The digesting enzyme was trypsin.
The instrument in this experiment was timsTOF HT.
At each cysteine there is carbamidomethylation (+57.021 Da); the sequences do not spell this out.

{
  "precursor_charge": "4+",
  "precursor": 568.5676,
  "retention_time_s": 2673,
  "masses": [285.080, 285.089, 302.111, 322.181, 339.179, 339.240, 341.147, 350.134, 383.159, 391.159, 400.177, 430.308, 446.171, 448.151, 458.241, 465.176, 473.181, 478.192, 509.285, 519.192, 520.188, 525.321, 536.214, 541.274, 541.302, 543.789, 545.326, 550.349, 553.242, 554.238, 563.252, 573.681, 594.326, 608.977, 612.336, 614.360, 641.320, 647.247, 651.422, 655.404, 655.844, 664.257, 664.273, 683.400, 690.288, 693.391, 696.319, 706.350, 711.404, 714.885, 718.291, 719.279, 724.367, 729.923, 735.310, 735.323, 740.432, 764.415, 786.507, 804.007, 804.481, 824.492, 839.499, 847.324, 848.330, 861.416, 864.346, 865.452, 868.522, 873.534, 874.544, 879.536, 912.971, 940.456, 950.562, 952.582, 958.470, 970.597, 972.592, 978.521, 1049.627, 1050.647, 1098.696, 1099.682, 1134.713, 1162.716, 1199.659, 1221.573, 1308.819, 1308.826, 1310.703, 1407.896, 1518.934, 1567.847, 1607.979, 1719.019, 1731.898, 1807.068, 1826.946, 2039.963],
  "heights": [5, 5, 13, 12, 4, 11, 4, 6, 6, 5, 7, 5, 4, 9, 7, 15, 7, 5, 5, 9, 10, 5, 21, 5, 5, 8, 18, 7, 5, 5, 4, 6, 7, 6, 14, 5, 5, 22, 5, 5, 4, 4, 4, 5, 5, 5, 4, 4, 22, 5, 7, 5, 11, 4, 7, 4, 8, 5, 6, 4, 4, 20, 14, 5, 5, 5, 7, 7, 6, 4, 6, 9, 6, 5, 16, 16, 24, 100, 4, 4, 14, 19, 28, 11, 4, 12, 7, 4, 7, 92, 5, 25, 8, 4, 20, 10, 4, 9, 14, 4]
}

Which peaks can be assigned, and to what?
[(302.111, "b2"), (339.240, "PLK internal"), (350.134, "DYA internal"), (430.308, "y4"), (465.176, "b3"), (478.192, "DYAQ internal"), (536.214, "b4"), (541.302, "PSKLD internal"), (545.326, "y5"), (612.336, "PSKLDA internal"), (647.247, "b5-17"), (651.422, "PLKPSK internal"), (664.273, "b5"), (718.291, "b6-17"), (735.310, "b6"), (786.507, "y7"), (804.481, "y15(2+)"), (847.324, "b7-17"), (848.330, "b7-17+i"), (864.346, "b7"), (868.522, "y16(2+)"), (873.534, "y8"), (912.971, "b16-17(2+)"), (952.582, "y9-18"), (970.597, "y9"), (1098.696, "y10"), (1308.826, "y12"), (1407.896, "y13"), (1518.934, "y14-18"), (1607.979, "y15"), (1719.019, "y16-17"), (1807.068, "y17")]

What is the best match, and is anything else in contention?
WDYAQAEVPLKPSKLDAVIK
Confidence in the match: firm

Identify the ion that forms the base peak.
m/z 970.597 corresponds to y9, i.e. the last 9 residues (PSKLDAVIK), charge 1+.